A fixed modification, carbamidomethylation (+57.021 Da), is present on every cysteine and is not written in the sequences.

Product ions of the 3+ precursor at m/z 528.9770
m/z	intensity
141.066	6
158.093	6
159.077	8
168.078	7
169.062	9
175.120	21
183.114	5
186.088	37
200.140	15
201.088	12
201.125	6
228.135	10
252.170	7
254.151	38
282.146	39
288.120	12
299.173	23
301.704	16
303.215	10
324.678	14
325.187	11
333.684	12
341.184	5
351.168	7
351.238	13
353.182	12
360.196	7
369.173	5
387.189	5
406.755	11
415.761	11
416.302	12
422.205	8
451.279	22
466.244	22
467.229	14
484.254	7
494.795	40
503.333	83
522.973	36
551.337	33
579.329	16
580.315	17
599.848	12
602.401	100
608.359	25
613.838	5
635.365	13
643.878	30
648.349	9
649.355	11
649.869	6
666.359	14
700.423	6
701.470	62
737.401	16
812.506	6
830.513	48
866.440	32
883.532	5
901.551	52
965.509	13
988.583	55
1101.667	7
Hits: {"QGIANLSAEVVSLKR": "99%"}
Formula: C68H121N21O22; Monoisotopic mass: 1583.8995 Da; Precursor error: +6.1 ppm; Backbone bonds with an ion: 13 of 14; Residues whose order the peaks leave open: Q1-G2
Assigned peaks:
  602.401 y5
  503.333 y4
  701.470 y6
  988.583 y9
  901.551 y8
  830.513 y7
  494.795 y9++
  282.146 b3-NH3
  186.088 b2
  522.973 parent-H2O+++
  551.337 y10++
  866.440 b9-H2O
  643.878 y12++
  608.359 y11++
  299.173 b3
  451.279 y8++
  466.244 b5-H2O
  175.120 y1
  580.315 b6-NH3
  579.329 b6-H2O
  737.401 b8-H2O
  301.704 y5++
  200.140 y3-NH3++
  666.359 b7-H2O
  467.229 b5-NH3
  351.238 y6++
  965.509 b10-H2O
  635.365 y12-NH3++
  353.182 b4-NH3
  599.848 y11-NH3++
  416.302 y3
  288.120 internal SAE
  201.088 internal AE
  406.755 y7-H2O++
  415.761 y7++
  228.135 internal NL
  303.215 y2
  169.062 b2-NH3
  159.077 internal SA
  252.170 y4++
  168.078 b2-H2O
  484.254 b5
  1101.667 y10
  812.506 y7-H2O
  158.093 a2
  700.423 y13++
  141.066 internal SA-H2O
  201.125 internal LS
  387.189 internal SAEV
  883.532 y8-H2O
  183.114 internal LS-H2O

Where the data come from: The specimen is from Homo sapiens. Proteins were digested with trypsin. Fragment ions were generated by HCD.